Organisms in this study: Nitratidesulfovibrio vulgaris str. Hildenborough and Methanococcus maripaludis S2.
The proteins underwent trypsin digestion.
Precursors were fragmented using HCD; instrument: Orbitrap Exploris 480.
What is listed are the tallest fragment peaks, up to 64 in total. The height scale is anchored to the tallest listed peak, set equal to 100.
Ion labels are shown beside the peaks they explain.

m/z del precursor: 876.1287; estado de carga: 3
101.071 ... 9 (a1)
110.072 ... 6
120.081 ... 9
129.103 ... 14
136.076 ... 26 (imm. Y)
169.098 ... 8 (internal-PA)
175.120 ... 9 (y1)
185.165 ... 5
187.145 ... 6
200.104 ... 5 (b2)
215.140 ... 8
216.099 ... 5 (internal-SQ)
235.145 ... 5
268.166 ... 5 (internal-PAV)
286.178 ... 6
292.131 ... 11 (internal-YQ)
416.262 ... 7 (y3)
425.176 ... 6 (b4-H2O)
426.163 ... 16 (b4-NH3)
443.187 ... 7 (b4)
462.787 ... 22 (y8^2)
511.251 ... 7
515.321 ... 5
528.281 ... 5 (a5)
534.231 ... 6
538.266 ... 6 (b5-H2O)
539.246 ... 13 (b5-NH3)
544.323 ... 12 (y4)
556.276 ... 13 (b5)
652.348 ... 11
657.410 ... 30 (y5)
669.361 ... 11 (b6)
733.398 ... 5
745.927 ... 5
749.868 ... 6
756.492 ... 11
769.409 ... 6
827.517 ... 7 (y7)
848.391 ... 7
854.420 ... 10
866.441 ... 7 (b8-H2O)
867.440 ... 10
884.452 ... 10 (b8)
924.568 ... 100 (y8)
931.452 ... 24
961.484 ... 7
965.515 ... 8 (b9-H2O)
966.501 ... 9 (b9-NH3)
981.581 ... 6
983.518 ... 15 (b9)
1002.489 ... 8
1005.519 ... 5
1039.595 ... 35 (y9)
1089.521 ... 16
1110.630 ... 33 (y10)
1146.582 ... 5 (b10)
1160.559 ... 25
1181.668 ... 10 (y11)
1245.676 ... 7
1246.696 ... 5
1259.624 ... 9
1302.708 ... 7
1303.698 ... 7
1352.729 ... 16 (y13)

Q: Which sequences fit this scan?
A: QAQDILSQVYQGNAADPAVLQQLR - almost certain, 99%

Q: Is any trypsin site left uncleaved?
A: No.

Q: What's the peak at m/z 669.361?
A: At m/z 669.361: b6, corresponding to the first 6 residues (QAQDIL), charge 1+.

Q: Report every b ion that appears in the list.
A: b2, b4, b5, b6, b8, b9 and b10.